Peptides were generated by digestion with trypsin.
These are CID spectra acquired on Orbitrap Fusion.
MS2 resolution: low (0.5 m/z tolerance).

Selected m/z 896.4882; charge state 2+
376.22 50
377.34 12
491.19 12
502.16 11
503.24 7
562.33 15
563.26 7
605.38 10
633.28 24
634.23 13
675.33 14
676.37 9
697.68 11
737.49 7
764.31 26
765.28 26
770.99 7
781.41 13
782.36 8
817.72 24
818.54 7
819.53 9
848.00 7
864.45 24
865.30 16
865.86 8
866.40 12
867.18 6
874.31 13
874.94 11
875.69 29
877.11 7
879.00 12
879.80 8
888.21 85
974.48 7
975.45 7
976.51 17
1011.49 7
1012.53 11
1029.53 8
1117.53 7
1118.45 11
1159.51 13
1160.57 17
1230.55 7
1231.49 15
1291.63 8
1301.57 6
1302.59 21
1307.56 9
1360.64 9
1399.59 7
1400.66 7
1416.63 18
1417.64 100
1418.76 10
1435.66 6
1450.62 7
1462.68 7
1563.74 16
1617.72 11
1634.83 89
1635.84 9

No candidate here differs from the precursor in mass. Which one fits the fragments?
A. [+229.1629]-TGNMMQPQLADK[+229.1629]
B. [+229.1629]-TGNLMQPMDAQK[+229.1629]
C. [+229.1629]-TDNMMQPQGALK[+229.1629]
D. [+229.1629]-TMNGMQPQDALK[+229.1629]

Best fit: A
Matched b and y ions stand at 12 for A, 4 for B, 2 for C and 7 for D.

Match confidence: 99%
Fragment matches: [(376.22, "y1+"), (764.31, "b5+"), (633.28, "b4+"), (1416.63, "b11+"), (562.33, "y3+"), (675.33, "y4+"), (634.23, "b4+ iso1"), (874.31, "b6-H2O+"), (1159.51, "y8+"), (491.19, "y2+"), (377.34, "y1+ iso1"), (502.16, "b3+"), (605.38, "a4+"), (1117.53, "b8+"), (1011.49, "y7-NH3+"), (1230.55, "b9+"), (1400.66, "b11-NH3+ iso1"), (1399.59, "b11-NH3+"), (563.26, "y3+ iso1"), (1301.57, "b10+")]